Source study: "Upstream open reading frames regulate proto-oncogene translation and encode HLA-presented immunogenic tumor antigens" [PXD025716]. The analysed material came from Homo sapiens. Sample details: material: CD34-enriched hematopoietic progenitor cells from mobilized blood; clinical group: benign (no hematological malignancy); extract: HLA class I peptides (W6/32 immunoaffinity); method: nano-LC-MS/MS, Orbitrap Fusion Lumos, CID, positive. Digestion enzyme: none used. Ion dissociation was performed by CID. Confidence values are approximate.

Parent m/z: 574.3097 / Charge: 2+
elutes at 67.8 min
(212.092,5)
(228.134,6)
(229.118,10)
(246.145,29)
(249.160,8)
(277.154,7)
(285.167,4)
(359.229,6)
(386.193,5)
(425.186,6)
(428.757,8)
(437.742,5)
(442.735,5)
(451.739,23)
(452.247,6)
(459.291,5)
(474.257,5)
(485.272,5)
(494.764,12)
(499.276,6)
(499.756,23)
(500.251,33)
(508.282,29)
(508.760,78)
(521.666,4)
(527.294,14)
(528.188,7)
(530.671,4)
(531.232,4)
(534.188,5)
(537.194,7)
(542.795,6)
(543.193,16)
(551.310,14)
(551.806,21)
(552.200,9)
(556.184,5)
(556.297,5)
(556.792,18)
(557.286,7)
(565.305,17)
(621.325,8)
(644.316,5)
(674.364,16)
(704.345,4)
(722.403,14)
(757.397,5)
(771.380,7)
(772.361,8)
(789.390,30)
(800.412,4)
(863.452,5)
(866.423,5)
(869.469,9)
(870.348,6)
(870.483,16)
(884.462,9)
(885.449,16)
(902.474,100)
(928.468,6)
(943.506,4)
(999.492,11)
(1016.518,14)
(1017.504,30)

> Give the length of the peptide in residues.
Length: 9 residues.

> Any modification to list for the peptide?
No modifications to list.

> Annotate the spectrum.
228.134 [y2-H2O], 229.118 [y2-NH3], 246.145 [y2], 285.167 [b2], 359.229 [y3], 386.193 [b6-H2O 2+], 442.735 [b7-H2O 2+], 451.739 [b7 2+], 474.257 [y4], 499.756 [b8-H2O 2+], 500.251 [b8-NH3 2+], 508.760 [b8 2+], 527.294 [b4], 565.305 [parent-H2O 2+], 621.325 [y5], 674.364 [b5], 771.380 [b6-H2O], 772.361 [b6-NH3], 789.390 [b6], 863.452 [y7], 884.462 [b7-H2O], 885.449 [b7-NH3], 902.474 [b7], 999.492 [b8-NH3], 1016.518 [b8]

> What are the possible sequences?
QRLEFDINI
Match confidence: almost certain, 99%
Competing matches: none

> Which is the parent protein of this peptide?
Phosphatidylinositol 4,5-bisphosphate 3-kinase catalytic subunit delta isoform (PIK3CD, O00329), residues 373 to 381.

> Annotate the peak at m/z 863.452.
The peak at m/z 863.452 is assigned to y7, which represents the last 7 residues (LEFDINI), charge 1+.